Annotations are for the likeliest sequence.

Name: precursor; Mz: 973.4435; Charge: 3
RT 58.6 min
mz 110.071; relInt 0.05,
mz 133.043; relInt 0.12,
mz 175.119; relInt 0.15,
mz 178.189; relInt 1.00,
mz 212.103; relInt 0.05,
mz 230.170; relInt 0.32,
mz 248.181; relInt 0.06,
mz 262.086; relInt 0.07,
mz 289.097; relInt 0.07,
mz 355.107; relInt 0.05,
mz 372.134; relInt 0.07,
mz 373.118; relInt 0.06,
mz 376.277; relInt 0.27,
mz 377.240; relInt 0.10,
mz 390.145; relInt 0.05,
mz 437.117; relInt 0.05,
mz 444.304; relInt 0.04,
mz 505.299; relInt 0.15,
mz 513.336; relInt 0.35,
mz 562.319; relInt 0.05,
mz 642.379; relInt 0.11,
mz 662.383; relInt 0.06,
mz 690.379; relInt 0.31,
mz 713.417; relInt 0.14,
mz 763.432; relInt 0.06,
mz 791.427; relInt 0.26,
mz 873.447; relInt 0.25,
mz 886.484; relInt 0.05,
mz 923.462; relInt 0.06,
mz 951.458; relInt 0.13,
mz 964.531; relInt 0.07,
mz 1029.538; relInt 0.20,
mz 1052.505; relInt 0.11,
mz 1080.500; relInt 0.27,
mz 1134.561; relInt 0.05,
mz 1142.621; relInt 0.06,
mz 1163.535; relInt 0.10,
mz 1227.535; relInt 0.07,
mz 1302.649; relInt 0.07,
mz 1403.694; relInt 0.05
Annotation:
y(1) +K[TMT6plex]: 376.28
y(2) +H: 513.34
y(3) +E: 642.38
y(4) +A: 713.42
y(5) +C[Carbamidomethyl]: 873.45
y(7) +GV: 1029.54
y(8) +L: 1142.62
y(9) +C[Carbamidomethyl]: 1302.65
y(10) +T: 1403.69
b(1) +[TMT6plex]-F: 377.24
b(2) +Q: 505.30
b(3) +G: 562.32
b(4) +Q: 690.38
b(5) +T: 791.43
b(6) +C[Carbamidomethyl]: 951.46
b(7) +E: 1080.50
b(8) +M[Oxidation]: 1227.54
b(8)-CH4SO: 1163.54
a(4): 662.38
a(5): 763.43
a(6): 923.46
a(7): 1052.51
internal-TC[Carbamidomethyl]: 262.09
internal-C[Carbamidomethyl]Q: 289.10
internal-QTC[Carbamidomethyl]-H2O: 372.13
internal-QTC[Carbamidomethyl]: 390.15
internal-C[Carbamidomethyl]EM[Oxidation]: 437.12
immonium H: 110.07
immonium C(cam): 133.04
cleaved tag: 230.17
Top candidate: [TMT6plex]-FQGQTC[Carbamidomethyl]EM[Oxidation]C[Carbamidomethyl]QTC[Carbamidomethyl]LGVC[Carbamidomethyl]AEHK[TMT6plex]
How sure: firm, 99%
Other possibilities: none found
Mods: a TMT 6/10/11-plex tag on the N-terminus, carbamidomethylation on C6, oxidation on M8, carbamidomethylation on C9, carbamidomethylation on C12, carbamidomethylation on C16 and a TMT 6/10/11-plex tag on K20 | Chemical formula: C113[13C]8H194N32[15N]2O39S5 | Theoretical neutral mass: 2917.3055 Da | Explained intensity: 72% | Cleavages seen: 17 of 19 | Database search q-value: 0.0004 | From protein: Integrin beta-1 (ITGB1, P05556) | Species: Homo sapiens | Order not fixed by the main ion series: C9-Q10, G14-V15

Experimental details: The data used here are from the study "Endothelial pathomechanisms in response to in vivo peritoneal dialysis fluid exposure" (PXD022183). The biological material was derived from Homo sapiens. Protein digestion was performed with trypsin. MS2 spectra: HCD, acquired on Q Exactive.